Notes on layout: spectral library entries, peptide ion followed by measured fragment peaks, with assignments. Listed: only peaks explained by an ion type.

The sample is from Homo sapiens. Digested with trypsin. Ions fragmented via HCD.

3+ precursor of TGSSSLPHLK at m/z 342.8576
74.061, 572 = y1++ | 84.082, 238 = Imm-K-NH3 | 86.097, 999 = Imm-L/I | 110.072, 174 = Imm-H | 129.103, 171 = y1-H2O+
130.087, 103 = y1-NH3+ | 131.082, 132 = a2+ | 145.061, 58 = internal GS | 147.077, 95 = internal SS-CO | 147.113, 156 = y1+
159.077, 150 = b2+ | 175.072, 69 = internal SS | 235.120, 336 = internal PH | 247.658, 68 = y4++ | 251.151, 57 = internal HL
260.197, 88 = y2+ | 348.204, 61 = internal LPH | 397.257, 94 = y3+ | 494.310, 341 = y4+ | 694.424, 65 = y6+
Probability correct: 0.99

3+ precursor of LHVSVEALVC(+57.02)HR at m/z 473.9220
102.056, 278 = Imm-E | 110.072, 475 = Imm-H | 175.120, 493 = y1+ | 223.156, 170 = a2+ | 251.151, 717 = b2+
286.142, 293 = y4++ | 312.179, 222 = y2+ | 350.219, 294 = b3+ | 387.187, 161 = internal SVEA | 472.209, 913 = y3+
518.306, 148 = b5-H2O+ | 571.278, 999 = y4+ | 665.364, 240 = b6+ | 684.365, 367 = y5+ | 736.401, 432 = b7+
755.396, 307 = y6+ | 884.441, 222 = y7+
Probability correct: 0.99

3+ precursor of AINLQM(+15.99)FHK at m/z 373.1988
84.045, 54 = Imm-Q-NH3 | 84.082, 156 = Imm-K-NH3 | 86.097, 999 = Imm-L/I | 87.056, 37 = Imm-N | 101.072, 37 = Imm-Q
110.072, 78 = Imm-H | 120.081, 443 = Imm-F | 129.103, 117 = y1-H2O+ | 130.087, 80 = y1-NH3+ | 147.113, 145 = y1+
157.134, 401 = a2+ | 185.129, 48 = b2+ | 200.140, 186 = internal IN-CO | 228.135, 49 = internal IN | 266.162, 52 = y2-H2O+
284.172, 71 = y2+ | 578.276, 31 = y4+ | 689.312, 38 = y5-NH3+ | 706.335, 38 = y5+
Probability correct: 0.99

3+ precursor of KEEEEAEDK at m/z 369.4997
84.045, 507 = Imm-E-H2O | 84.082, 999 = Imm-K-NH3 | 102.056, 510 = Imm-E | 129.103, 412 = y1-H2O+ | 130.087, 192 = y1-NH3+
147.113, 299 = y1+ | 240.135, 173 = b2-H2O+ | 258.145, 125 = b2+ | 262.140, 254 = y2+ | 373.174, 214 = y3-H2O+
391.185, 88 = y3+ | 462.224, 205 = y4+
Probability correct: 0.99